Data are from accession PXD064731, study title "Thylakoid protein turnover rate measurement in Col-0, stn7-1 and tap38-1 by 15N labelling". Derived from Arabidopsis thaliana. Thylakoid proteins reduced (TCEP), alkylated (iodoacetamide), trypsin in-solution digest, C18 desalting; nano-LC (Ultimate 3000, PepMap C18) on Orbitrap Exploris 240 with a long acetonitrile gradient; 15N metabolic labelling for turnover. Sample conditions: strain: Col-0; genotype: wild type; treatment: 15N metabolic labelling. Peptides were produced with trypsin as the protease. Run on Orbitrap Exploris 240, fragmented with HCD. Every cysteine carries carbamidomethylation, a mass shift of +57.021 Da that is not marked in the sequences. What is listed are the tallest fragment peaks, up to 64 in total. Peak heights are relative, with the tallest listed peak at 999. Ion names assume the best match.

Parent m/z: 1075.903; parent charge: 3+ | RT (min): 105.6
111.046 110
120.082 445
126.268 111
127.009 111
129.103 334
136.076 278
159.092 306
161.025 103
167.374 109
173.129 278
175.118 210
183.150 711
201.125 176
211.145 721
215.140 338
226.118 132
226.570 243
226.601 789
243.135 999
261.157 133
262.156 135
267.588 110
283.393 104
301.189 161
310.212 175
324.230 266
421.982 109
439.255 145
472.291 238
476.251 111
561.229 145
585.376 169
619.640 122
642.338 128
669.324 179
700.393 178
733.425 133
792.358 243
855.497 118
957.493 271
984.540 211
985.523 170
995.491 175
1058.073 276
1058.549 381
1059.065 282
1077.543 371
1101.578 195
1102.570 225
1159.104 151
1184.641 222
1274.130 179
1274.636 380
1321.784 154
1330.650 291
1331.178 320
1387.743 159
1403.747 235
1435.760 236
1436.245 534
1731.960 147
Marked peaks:
  175.118 y(1) +R
  262.156 y(2) +S
  472.291 y(4) +PI
  585.376 y(5) +L
  700.393 y(6) +D
  984.540 y(8) +FH
  1184.641 y(10) +SI
  1058.073 y(19)^2
  1101.578 y(20)^2 +S
  1159.104 y(21)^2 +D
  1274.130 y(23)^2 +DD
  1330.650 y(24)^2 +L
  1435.760 y(26)^2 +PI
  243.135 b(2) +LE
  957.493 y(17)-NH3^2
  215.140 a(2)
  324.230 int IPI
  439.255 int PILD
  120.082 imm(F)
  1274.636 y(23)^2 isotope
Candidate: LEIPILDDDSPSSLSQLAFSIFHDLPISR
Probability correct: 90%
Mods: none; Cleavages seen: 14 of 28; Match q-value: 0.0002; From protein: (thale cress) hypothetical protein (At3g20680, A0A384KMG1); Protein's organism: Arabidopsis thaliana